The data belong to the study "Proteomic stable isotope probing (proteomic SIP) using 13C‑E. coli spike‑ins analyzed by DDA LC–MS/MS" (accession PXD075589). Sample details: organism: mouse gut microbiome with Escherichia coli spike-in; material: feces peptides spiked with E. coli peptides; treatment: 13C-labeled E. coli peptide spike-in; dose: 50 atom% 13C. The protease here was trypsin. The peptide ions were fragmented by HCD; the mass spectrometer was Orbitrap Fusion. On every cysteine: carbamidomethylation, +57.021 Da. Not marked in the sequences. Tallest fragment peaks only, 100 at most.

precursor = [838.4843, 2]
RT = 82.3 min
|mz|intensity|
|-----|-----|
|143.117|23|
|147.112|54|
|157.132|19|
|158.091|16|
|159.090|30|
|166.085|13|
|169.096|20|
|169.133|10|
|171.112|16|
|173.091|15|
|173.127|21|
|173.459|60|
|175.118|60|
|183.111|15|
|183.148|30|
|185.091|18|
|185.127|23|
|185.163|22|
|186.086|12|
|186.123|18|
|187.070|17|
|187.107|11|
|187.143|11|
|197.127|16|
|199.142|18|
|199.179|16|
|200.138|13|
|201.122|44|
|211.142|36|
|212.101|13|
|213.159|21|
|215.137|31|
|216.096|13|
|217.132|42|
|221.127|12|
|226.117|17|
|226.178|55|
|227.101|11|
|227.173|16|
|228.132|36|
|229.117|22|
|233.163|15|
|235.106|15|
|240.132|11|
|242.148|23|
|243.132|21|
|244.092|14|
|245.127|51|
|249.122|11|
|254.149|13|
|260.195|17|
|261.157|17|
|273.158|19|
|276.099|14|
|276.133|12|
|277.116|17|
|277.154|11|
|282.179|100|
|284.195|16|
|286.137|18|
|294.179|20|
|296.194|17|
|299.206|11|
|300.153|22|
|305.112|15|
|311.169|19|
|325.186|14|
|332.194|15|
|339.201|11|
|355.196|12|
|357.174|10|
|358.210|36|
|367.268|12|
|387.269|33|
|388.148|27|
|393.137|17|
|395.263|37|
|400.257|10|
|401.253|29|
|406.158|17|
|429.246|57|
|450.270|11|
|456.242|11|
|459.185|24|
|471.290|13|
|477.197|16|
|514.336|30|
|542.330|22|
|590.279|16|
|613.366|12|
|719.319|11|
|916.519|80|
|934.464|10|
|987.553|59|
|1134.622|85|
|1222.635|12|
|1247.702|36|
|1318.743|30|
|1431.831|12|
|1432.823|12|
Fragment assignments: 158.091 = y1-17, 175.118 = y1, 217.132 = a2, 245.127 = b2, 282.179 = internal PLA, 332.194 = internal ALF, 339.201 = internal APLG, 358.210 = b3, 387.269 = y3, 395.263 = internal PLAL, 401.253 = a4, 429.246 = b4, 514.336 = a5, 542.330 = b5, 613.366 = internal PLALFA, 916.519 = y8, 987.553 = y9, 1134.622 = y10, 1247.702 = y11, 1318.743 = y12, 1431.831 = y13, 1432.823 = y13 iso1
Candidate: FPLALFAPLGFDLVR - 0.99
Calculated monoisotopic mass: 1674.9497 Da | Matched intensity: 37% | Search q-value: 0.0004 | Measured neutral mass: 1674.954 Da